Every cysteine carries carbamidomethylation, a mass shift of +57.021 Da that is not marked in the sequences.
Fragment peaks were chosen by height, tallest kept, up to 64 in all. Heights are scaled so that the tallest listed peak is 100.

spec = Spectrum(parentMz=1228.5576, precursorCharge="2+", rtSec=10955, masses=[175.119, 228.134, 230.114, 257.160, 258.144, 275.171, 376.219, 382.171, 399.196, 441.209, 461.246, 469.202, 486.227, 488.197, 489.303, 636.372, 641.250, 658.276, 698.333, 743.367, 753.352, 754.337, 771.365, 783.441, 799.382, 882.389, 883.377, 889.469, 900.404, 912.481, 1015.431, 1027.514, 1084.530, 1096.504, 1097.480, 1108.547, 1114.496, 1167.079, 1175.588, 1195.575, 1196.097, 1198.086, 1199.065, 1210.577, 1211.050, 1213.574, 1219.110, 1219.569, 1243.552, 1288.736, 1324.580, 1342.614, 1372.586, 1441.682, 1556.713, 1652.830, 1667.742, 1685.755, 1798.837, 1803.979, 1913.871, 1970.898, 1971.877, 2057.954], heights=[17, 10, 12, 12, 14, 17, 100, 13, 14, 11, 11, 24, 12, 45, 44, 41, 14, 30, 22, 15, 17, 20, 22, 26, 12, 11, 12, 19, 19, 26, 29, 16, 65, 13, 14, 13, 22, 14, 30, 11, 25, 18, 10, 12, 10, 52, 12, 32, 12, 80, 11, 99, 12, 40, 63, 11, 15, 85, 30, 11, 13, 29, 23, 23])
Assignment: AGVGNSGDIEDVEEGDEFFITQK
Confidence: confident, 99%
Modifications: none | Monoisotopic mass: 2455.1027 Da | Precursor error: -0.8 ppm | Bonds covered: 18 of 22 | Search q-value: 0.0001 | Residues the ladder does not order: A1-V3, G4-N5, Q22-K23
Annotated peaks:
mz,ion
228.13,b3
230.11,internal-TQ
257.16,y2-H2O
258.14,y2-NH3
275.17,y2
376.22,y3
382.17,b5-NH3
399.20,b5
469.20,b6-NH3
486.23,b6
489.30,y4
636.37,y5
641.25,b8-NH3
658.28,b8
743.37,a9
753.35,b9-H2O
754.34,b9-NH3
771.37,b9
783.44,y6
882.39,b10-H2O
883.38,b10-NH3
900.40,b10
912.48,y7
1015.43,b11
1027.51,y8
1084.53,y9
1097.48,b12-NH3
1114.50,b12
1195.58,y10-H2O
1213.57,y10
1243.55,b13
1342.61,y11
1372.59,b14
1441.68,y12
1556.71,y13
1667.74,y14-H2O
1685.76,y14
1798.84,y15
1913.87,y16
1970.90,y17

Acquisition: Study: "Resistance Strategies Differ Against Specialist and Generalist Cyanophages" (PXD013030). The proteins had been digested by trypsin. MS instrument: Q Exactive | fragmentation: HCD.